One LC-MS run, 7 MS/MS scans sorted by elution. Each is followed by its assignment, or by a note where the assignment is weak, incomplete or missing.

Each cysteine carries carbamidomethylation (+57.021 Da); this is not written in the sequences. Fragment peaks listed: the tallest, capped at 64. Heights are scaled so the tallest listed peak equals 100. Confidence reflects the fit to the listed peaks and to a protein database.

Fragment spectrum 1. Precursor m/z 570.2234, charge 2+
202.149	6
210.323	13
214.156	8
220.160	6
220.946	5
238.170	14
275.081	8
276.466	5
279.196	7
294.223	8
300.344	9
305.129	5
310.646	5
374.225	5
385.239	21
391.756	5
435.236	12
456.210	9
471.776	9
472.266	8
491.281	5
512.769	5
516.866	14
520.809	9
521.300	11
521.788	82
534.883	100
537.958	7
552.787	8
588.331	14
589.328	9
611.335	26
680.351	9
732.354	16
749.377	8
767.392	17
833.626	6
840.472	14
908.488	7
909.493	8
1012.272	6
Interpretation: NCSS(ph)PEFSK(+4) (fairly confident, 90%); NCS(ph)SPEFSK(+4) (doubtful, 10%)
Mass error: +1.6 ppm
Species: Homo sapiens
Precursor neutral mass: 1138.432 Da
Residues whose order the peaks leave open: N1-C2, S3-S4, P5-E6, S8-K9
Ions assigned (best match):
202.149	6	?
210.323	13	?
214.156	8	?
220.160	6	y2-H2O
220.946	5	?
238.170	14	y2
275.081	8	b2
276.466	5	?
279.196	7	?
294.223	8	?
300.344	9	?
305.129	5	?
310.646	5	?
374.225	5	?
385.239	21	y3
391.756	5	?
435.236	12	?
456.210	9	?
471.776	9	?
472.266	8	?
491.281	5	?
512.769	5	?
516.866	14	?
520.809	9	?
521.300	11	?
521.788	82	?
534.883	100	?
537.958	7	?
552.787	8	?
588.331	14	?
589.328	9	?
611.335	26	y5
680.351	9	y6-H3PO4
732.354	16	?
749.377	8	?
767.392	17	y7-H3PO4
833.626	6	?
840.472	14	?
908.488	7	?
909.493	8	?
1012.272	6	?

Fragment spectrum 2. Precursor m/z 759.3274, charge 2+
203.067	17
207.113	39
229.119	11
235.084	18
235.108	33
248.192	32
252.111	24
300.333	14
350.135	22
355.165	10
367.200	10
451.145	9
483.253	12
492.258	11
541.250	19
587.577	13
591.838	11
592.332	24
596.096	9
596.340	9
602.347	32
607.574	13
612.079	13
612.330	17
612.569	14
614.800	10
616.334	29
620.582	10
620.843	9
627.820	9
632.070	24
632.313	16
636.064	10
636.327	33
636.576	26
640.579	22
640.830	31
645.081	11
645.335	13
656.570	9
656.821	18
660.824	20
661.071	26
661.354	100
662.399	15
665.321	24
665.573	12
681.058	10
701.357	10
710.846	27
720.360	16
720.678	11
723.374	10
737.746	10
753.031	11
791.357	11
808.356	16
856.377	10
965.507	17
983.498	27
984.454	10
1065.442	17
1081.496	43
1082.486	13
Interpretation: YADSPGASS(ph)PEQPK(+4) (tentative, 50%); YADSPGAS(ph)SPEQPK(+4) (doubtful, 20%); anything else (doubtful, 30%)
Precursor neutral mass: 1516.640 Da
Ions assigned (best match):
203.067	17	?
207.113	39	a2
229.119	11	?
235.084	18	?
235.108	33	b2
248.192	32	y2
252.111	24	?
300.333	14	?
350.135	22	b3
355.165	10	int(PEQ)
367.200	10	?
451.145	9	?
483.253	12	?
492.258	11	y10-H3PO4^2+
541.250	19	y10^2+
587.577	13	?
591.838	11	?
592.332	24	?
596.096	9	?
596.340	9	?
602.347	32	y5
607.574	13	?
612.079	13	?
612.330	17	?
612.569	14	?
614.800	10	?
616.334	29	?
620.582	10	?
620.843	9	?
627.820	9	?
632.070	24	?
632.313	16	?
636.064	10	?
636.327	33	?
636.576	26	?
640.579	22	?
640.830	31	?
645.081	11	?
645.335	13	?
656.570	9	?
656.821	18	?
660.824	20	?
661.071	26	?
661.354	100	?
662.399	15	?
665.321	24	?
665.573	12	?
681.058	10	?
701.357	10	?
710.846	27	?
720.360	16	?
720.678	11	?
723.374	10	?
737.746	10	?
753.031	11	?
791.357	11	?
808.356	16	?
856.377	10	y7
965.507	17	?
983.498	27	?
984.454	10	?
1065.442	17	?
1081.496	43	y10
1082.486	13	?

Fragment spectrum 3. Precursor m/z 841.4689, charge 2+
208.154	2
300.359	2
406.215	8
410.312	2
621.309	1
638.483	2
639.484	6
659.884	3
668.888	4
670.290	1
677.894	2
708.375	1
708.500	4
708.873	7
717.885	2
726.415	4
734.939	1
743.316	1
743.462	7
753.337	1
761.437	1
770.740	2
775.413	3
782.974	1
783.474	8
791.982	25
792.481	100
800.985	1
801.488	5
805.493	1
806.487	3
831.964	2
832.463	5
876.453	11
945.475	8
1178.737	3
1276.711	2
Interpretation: R(+6)AGDLLEDS(ph)PK(+4)R(+6)PK(+4) (fairly confident, 85%); anything else (doubtful, 15%)
Mass error: +1.8 ppm
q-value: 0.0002
Species: Homo sapiens
Precursor neutral mass: 1680.923 Da
Residues whose order the peaks leave open: R1-D4, L5-E7, P10-K11, P13-K14
Ions assigned:
208.154	2	?
300.359	2	?
406.215	8	b4
410.312	2	y3
621.309	1	?
638.483	2	?
639.484	6	y5
659.884	3	?
668.888	4	b12-H3PO4^2+
670.290	1	?
677.894	2	?
708.375	1	?
708.500	4	y6-H3PO4
708.873	7	b12-H2O^2+
717.885	2	b12^2+
726.415	4	?
734.939	1	?
743.316	1	?
743.462	7	?
753.337	1	?
761.437	1	b7
770.740	2	?
775.413	3	?
782.974	1	?
783.474	8	?
791.982	25	?
792.481	100	parent-H3PO4^2+
800.985	1	?
801.488	5	?
805.493	1	?
806.487	3	y6
831.964	2	?
832.463	5	parent-H2O^2+
876.453	11	b8
945.475	8	b9-H3PO4
1178.737	3	y10-H3PO4
1276.711	2	y10

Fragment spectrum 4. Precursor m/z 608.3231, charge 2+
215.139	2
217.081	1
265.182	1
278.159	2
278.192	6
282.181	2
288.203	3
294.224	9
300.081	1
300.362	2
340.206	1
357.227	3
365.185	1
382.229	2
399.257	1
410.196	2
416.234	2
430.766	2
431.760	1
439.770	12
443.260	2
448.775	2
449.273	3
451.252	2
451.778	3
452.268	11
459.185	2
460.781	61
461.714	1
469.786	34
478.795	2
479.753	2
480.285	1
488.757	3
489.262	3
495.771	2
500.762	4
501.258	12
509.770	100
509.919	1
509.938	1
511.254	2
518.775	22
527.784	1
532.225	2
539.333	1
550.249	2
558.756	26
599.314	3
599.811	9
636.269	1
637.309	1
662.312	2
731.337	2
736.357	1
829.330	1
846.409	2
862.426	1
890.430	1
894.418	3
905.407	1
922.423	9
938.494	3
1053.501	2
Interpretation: R(+6)DSLEEGELR(+6) (doubtful, 35%); anything else (leaning, 65%)
Precursor neutral mass: 1214.632 Da
Ions assigned:
215.139	2	?
217.081	1	?
265.182	1	?
278.159	2	b2
278.192	6	?
282.181	2	?
288.203	3	?
294.224	9	y2
300.081	1	?
300.362	2	?
340.206	1	?
357.227	3	?
365.185	1	b3
382.229	2	?
399.257	1	?
410.196	2	?
416.234	2	?
430.766	2	?
431.760	1	?
439.770	12	?
443.260	2	?
448.775	2	?
449.273	3	?
451.252	2	?
451.778	3	?
452.268	11	?
459.185	2	?
460.781	61	?
461.714	1	b8^2+
469.786	34	?
478.795	2	?
479.753	2	?
480.285	1	y4
488.757	3	?
489.262	3	?
495.771	2	?
500.762	4	?
501.258	12	?
509.770	100	?
509.919	1	?
509.938	1	?
511.254	2	?
518.775	22	?
527.784	1	?
532.225	2	?
539.333	1	?
550.249	2	?
558.756	26	?
599.314	3	parent-H2O^2+
599.811	9	parent-NH3^2+
636.269	1	?
637.309	1	?
662.312	2	?
731.337	2	?
736.357	1	b6
829.330	1	?
846.409	2	?
862.426	1	?
890.430	1	?
894.418	3	?
905.407	1	b8-NH3
922.423	9	b8
938.494	3	y8
1053.501	2	y9

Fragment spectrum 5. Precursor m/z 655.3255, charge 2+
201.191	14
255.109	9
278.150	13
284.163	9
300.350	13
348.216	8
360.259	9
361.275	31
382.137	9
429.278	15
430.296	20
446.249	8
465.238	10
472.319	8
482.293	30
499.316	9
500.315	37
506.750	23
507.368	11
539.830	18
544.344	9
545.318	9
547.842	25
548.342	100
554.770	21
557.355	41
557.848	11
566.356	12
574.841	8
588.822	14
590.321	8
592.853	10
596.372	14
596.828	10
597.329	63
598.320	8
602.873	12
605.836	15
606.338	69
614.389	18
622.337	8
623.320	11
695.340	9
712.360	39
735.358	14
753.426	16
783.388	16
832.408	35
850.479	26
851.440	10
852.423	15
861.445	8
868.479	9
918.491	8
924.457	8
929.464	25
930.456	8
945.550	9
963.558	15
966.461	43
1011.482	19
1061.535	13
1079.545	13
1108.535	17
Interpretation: K(+4)INS(ph)APSS(ph)PIK(+4) (fairly confident, 90%); K(+4)INS(ph)APS(ph)SPIK(+4) (doubtful, 5%)
Mass error: +2.5 ppm
Species: Homo sapiens
Precursor neutral mass: 1308.636 Da
Residues whose order the peaks leave open: K1-N3, S7-S8, P9-K11
Ions assigned (best match):
201.191	14	?
255.109	9	?
278.150	13	?
284.163	9	?
300.350	13	?
348.216	8	?
360.259	9	b3
361.275	31	y3
382.137	9	?
429.278	15	b4-H3PO4
430.296	20	y4-H3PO4
446.249	8	?
465.238	10	?
472.319	8	?
482.293	30	?
499.316	9	?
500.315	37	b5-H3PO4
506.750	23	?
507.368	11	?
539.830	18	?
544.344	9	?
545.318	9	?
547.842	25	?
548.342	100	?
554.770	21	?
557.355	41	?
557.848	11	?
566.356	12	?
574.841	8	?
588.822	14	?
590.321	8	?
592.853	10	?
596.372	14	?
596.828	10	?
597.329	63	?
598.320	8	?
602.873	12	?
605.836	15	?
606.338	69	parent-H3PO4^2+
614.389	18	y6-H3PO4
622.337	8	?
623.320	11	?
695.340	9	b6
712.360	39	y6
735.358	14	?
753.426	16	?
783.388	16	y7
832.408	35	?
850.479	26	?
851.440	10	?
852.423	15	y8-H3PO4
861.445	8	?
868.479	9	?
918.491	8	?
924.457	8	?
929.464	25	?
930.456	8	?
945.550	9	?
963.558	15	?
966.461	43	y9-H3PO4
1011.482	19	?
1061.535	13	b10-H3PO4
1079.545	13	y10-H3PO4
1108.535	17	?

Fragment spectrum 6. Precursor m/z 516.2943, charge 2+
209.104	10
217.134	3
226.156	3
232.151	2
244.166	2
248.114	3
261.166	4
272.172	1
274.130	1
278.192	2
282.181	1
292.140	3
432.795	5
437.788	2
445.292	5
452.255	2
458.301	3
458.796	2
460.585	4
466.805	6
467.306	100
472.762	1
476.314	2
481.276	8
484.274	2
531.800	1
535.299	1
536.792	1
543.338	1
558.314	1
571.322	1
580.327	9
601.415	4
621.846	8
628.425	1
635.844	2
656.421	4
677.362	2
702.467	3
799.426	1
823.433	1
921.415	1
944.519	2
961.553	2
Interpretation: S(ph)R(+6)TPLLPR(+6) (confident, 98%)
Mass error: +1.3 ppm
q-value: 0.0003
Species: Homo sapiens
Precursor neutral mass: 1030.574 Da
Residues whose order the peaks leave open: P4-L6, P7-R8
Ions assigned:
209.104	10	?
217.134	3	?
226.156	3	?
232.151	2	b2-H3PO4
244.166	2	y4-NH3^2+
248.114	3	?
261.166	4	y2-NH3
272.172	1	b5-H3PO4^2+
274.130	1	?
278.192	2	y2
282.181	1	?
292.140	3	?
432.795	5	y7^2+
437.788	2	?
445.292	5	?
452.255	2	?
458.301	3	?
458.796	2	?
460.585	4	?
466.805	6	?
467.306	100	parent-H3PO4^2+
472.762	1	?
476.314	2	?
481.276	8	?
484.274	2	?
531.800	1	?
535.299	1	?
536.792	1	?
543.338	1	b5-H3PO4
558.314	1	?
571.322	1	?
580.327	9	?
601.415	4	y5
621.846	8	?
628.425	1	?
635.844	2	?
656.421	4	b6-H3PO4
677.362	2	?
702.467	3	y6
799.426	1	?
823.433	1	?
921.415	1	?
944.519	2	?
961.553	2	?

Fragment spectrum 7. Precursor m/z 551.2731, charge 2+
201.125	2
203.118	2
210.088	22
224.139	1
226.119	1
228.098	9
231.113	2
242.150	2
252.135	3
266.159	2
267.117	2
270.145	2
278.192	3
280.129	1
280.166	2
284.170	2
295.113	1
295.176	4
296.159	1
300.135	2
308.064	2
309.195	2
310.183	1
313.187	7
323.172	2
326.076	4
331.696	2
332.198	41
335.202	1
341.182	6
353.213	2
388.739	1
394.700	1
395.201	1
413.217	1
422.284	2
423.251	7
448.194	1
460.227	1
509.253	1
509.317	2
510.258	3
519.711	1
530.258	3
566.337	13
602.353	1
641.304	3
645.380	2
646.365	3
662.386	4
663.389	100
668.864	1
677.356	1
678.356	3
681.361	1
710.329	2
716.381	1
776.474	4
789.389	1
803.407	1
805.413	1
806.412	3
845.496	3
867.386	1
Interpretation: ASS(ph)LPGSLQR(+6) (leaning, 80%); AS(ph)SLPGSLQR(+6) (doubtful, 15%)
Species: Homo sapiens
Precursor neutral mass: 1100.532 Da
Ions assigned (best match):
201.125	2	int(SL)
203.118	2	?
210.088	22	?
224.139	1	?
226.119	1	?
228.098	9	b3-H3PO4
231.113	2	?
242.150	2	int(LQ)
252.135	3	?
266.159	2	?
267.117	2	?
270.145	2	?
278.192	3	?
280.129	1	?
280.166	2	?
284.170	2	?
295.113	1	?
295.176	4	?
296.159	1	?
300.135	2	?
308.064	2	b3-H2O
309.195	2	y2
310.183	1	?
313.187	7	?
323.172	2	?
326.076	4	b3
331.696	2	?
332.198	41	y6^2+
335.202	1	?
341.182	6	b4-H3PO4
353.213	2	?
388.739	1	y7^2+
394.700	1	?
395.201	1	?
413.217	1	?
422.284	2	y3
423.251	7	y8-H3PO4^2+
448.194	1	?
460.227	1	?
509.253	1	?
509.317	2	y4
510.258	3	?
519.711	1	?
530.258	3	?
566.337	13	y5
602.353	1	?
641.304	3	?
645.380	2	y6-H2O
646.365	3	y6-NH3
662.386	4	?
663.389	100	y6
668.864	1	?
677.356	1	?
678.356	3	?
681.361	1	?
710.329	2	?
716.381	1	?
776.474	4	y7
789.389	1	?
803.407	1	?
805.413	1	?
806.412	3	?
845.496	3	y8-H3PO4
867.386	1	?

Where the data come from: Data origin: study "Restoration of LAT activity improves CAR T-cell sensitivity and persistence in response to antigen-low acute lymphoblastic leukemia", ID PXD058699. The sample was obtained from Homo sapiens. The sample: strain: Jurkat (CD22BBz CAR clone) co-incubated with NALM6; material: cells; time: 15 min co-incubation; extract: phosphopeptides (TiO2 and Fe-NTA enrichment); fraction: high pH fraction 6. Digestion protease: trypsin. The spectra come from Q Exactive HF-X, and fragmentation was by HCD.